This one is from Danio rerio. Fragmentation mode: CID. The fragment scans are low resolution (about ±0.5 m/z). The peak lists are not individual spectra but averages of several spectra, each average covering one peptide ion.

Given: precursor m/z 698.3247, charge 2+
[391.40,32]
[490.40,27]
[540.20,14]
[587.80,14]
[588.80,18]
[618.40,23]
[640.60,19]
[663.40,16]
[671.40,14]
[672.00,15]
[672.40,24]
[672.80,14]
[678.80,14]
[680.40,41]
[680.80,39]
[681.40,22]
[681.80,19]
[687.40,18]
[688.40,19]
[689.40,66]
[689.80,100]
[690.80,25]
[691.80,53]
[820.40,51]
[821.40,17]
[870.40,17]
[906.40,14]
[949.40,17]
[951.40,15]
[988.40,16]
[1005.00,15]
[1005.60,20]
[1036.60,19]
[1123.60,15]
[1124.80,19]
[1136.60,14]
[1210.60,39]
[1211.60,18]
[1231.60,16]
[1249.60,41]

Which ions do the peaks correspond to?
391.40 → y3
490.40 → y4
618.40 → y6
663.40 → b7
689.80 → precursor-H2O^2
820.40 → y8
821.40 → y8 isotope
906.40 → b10
949.40 → y9
988.40 → b11-NH3
1005.60 → b11
1036.60 → y10
1123.60 → y11
1136.60 → b12
1210.60 → y12
1211.60 → y12 isotope
1231.60 → b13-H2O
1249.60 → b13

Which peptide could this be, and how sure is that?
GQSSSESDGAVMIK
Probability: 99%
Alternative assignments: none

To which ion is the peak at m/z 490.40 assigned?
Ion: y4. m/z: 490.40. Corresponds to the last 4 residues (VMIK), charge 1+.